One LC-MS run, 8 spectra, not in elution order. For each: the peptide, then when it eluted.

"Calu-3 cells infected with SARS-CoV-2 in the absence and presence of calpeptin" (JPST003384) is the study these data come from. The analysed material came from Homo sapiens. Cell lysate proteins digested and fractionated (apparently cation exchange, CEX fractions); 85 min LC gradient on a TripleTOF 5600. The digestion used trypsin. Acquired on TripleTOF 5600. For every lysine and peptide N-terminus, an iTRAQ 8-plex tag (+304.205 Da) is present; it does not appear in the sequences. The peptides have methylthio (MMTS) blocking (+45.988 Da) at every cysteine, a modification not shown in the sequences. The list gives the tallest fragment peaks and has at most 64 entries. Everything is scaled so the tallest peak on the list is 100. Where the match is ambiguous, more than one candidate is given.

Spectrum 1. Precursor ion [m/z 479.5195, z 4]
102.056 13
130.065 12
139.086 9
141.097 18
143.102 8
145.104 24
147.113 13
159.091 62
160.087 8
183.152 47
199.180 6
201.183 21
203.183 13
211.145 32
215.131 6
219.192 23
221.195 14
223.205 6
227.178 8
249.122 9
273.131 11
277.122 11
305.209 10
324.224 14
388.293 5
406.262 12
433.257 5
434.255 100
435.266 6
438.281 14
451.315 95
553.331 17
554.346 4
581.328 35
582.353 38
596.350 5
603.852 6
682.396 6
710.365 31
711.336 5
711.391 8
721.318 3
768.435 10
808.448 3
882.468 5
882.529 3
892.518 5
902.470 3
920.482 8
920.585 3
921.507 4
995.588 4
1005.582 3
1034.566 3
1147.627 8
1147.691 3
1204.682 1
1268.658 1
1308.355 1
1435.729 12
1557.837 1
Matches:
#1 EFEPLLNWMK, 0.99
Fragment matches: b1 = 434.255; y1 = 451.315; imm. W = 159.091; y2 = 582.353; b2 = 581.328; int PL = 211.145; b3 = 710.365; a2 = 553.331; imm. E = 102.056; a1 = 406.262; y3 = 768.435; whole tag = 305.209; b7 = 1147.627; y4 = 882.468
Recorded at 56.8 min

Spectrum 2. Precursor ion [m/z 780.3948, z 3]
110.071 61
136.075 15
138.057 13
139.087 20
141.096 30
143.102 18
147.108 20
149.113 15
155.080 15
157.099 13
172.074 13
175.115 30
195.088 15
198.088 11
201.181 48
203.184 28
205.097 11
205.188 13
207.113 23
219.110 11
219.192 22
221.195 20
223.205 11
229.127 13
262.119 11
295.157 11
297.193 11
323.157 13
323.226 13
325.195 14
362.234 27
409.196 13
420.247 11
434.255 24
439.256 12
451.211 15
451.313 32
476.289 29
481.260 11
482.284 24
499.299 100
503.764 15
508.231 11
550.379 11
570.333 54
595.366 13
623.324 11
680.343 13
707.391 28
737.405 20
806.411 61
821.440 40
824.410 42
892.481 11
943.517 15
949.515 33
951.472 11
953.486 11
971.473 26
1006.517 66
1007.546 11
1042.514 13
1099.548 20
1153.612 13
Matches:
#1 GNFGGSFAGSFGGAGGHAPGVAR, 0.99
Fragment matches: y5 = 499.299; y12 = 1006.517; imm. H = 110.071; b6-18 = 806.411; y6 = 570.333; b6 = 824.410; y9 = 821.440; y11 = 949.515; y7 = 707.391; b1 = 362.234; b7 = 971.473; b9 = 1099.548; int GH = 195.088; int PG = 155.080; y12^2 = 503.764; b8 = 1042.514; int GV = 157.099; y2-17 = 229.127; b7-18 = 953.486; int FG = 205.097; int NF = 262.119; y10 = 892.481
Recorded at 39.2 min

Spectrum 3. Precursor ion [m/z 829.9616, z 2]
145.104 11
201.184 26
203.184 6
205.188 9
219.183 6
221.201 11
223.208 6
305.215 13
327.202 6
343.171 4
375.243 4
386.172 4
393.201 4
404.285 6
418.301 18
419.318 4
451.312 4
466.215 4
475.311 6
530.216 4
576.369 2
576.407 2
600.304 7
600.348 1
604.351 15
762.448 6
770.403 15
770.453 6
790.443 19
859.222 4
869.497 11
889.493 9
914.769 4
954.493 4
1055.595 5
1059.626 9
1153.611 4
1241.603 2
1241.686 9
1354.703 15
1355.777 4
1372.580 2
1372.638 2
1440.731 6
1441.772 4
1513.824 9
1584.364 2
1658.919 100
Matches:
#1 LGEWVGLCK, 0.99
Fragment matches: b4 = 790.443; b1 = 418.301; y4 = 770.403; b3 = 604.351; y5 = 869.497; b5 = 889.493; b7 = 1059.626; y2 = 600.304; b2 = 475.311; int WVG = 343.171; y1 = 451.312; a3 = 576.369; y8 = 1241.603
Recorded at 56.1 min

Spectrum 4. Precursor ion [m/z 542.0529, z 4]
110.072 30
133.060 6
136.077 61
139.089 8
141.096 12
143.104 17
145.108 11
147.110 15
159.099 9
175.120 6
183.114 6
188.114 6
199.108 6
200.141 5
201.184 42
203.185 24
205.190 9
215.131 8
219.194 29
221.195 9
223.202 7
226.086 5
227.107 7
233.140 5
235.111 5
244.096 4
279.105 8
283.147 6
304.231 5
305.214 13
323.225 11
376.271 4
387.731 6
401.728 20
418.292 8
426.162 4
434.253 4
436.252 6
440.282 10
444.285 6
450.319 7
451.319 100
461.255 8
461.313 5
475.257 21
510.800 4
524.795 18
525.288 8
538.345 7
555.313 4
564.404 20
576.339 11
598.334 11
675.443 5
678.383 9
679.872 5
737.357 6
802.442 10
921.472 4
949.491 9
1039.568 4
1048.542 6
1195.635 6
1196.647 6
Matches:
#1 RDPEFVFYDQLK, 0.99
Fragment matches: y1 = 451.319; imm. Y = 136.077; b5^2 = 475.257; y2 = 564.404; b4^2 = 401.728; b6^2 = 524.795; whole tag = 305.214; b2 = 576.339; b7^2 = 598.334; b4 = 802.442; b5 = 949.491; b7 M+1 = 1196.647; b9^2 = 737.357; b7 = 1195.635; b1 = 461.313; y3-17 = 675.443
Recorded at 44.4 min

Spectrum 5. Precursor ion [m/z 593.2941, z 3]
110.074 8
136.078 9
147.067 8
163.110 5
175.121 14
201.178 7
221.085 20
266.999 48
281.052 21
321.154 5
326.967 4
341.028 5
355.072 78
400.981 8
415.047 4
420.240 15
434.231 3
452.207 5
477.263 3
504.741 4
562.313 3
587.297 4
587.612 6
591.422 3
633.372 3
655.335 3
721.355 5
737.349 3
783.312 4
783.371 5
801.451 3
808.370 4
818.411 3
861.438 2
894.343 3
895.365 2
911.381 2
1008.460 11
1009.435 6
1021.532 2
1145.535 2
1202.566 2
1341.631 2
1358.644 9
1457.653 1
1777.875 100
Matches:
#1 DGRHPQGEQMYR, 0.99
Fragment matches: precursor = 1777.875; b1 = 420.240; y1 = 175.121; y8 = 1008.460; y11 = 1358.644; imm. Y = 136.078; imm. H = 110.074; precursor-17^3 = 587.612; y2-17 = 321.154; y3-17 = 452.207; precursor-18^3 = 587.297; y8^2 = 504.741; b3 = 633.372; b2 = 477.263; b9^2 = 655.335; y9 = 1145.535; y11-17 = 1341.631
Recorded at 20.4 min

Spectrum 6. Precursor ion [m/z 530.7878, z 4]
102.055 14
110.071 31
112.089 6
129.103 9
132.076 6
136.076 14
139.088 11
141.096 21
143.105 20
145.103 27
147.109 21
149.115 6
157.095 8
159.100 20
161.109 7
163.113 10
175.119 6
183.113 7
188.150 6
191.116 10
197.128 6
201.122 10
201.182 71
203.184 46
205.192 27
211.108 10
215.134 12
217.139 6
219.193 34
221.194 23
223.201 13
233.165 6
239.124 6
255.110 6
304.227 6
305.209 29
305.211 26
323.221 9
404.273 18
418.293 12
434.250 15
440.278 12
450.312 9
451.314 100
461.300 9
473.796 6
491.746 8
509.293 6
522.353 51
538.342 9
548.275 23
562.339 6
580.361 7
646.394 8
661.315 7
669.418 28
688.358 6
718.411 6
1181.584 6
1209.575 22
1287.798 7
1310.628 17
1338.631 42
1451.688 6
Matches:
#1 EDRFENNELFAK, 0.99
Fragment matches: y1 = 451.314; y2 = 522.353; b8 = 1338.631; y3 = 669.418; whole tag = 305.211; b6^2 = 548.275; b7 = 1209.575; b1 = 434.250; imm. E = 102.055; a7 = 1181.584; b3-17 = 688.358; b9 = 1451.688
Recorded at 37.4 min

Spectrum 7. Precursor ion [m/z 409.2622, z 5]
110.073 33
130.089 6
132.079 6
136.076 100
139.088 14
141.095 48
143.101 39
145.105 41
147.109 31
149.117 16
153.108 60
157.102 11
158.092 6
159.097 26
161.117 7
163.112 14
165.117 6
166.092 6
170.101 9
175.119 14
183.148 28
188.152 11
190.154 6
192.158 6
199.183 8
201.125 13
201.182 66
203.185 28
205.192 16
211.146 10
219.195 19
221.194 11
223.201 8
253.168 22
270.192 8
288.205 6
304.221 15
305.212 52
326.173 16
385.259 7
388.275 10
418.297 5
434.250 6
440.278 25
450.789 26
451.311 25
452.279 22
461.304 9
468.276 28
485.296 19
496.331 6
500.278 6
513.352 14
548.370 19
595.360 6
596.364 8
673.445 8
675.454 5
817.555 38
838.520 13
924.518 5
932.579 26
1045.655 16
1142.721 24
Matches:
#1 YKPLDLRPK, 0.99
Fragment matches: imm. Y = 136.076; whole tag = 305.212; y4 = 817.555; b1 = 468.276; b2^2 = 450.789; y5 = 932.579; a1 = 440.278; y1 = 451.311; y7 = 1142.721; y2 = 548.370; int PLD = 326.173; y6 = 1045.655
Recorded at 33.5 min

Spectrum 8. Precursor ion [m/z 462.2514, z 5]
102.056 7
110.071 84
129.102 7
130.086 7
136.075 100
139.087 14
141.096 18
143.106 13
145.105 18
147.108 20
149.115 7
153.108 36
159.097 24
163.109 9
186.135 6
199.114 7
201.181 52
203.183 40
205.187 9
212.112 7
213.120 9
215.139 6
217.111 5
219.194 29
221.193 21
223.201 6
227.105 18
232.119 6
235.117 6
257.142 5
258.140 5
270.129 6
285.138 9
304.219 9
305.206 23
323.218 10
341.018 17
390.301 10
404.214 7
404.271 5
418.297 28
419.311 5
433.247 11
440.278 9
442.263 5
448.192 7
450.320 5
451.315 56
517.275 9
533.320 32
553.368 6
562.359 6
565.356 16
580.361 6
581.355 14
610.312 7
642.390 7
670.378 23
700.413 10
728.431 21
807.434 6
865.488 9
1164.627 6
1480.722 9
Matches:
#1 LDHHPEWFNVYNK, 0.90
Fragment matches: imm. Y = 136.075; imm. H = 110.071; y1 = 451.315; b2 = 533.320; b1 = 418.297; b3 = 670.378; y3 = 728.431; y2 = 565.356; a1 = 390.301; b9 = 1480.722; b6^2 = 517.275; a3 = 642.390; b7^2 = 610.312; int HP = 235.117; b4 = 807.434
Recorded at 39.8 min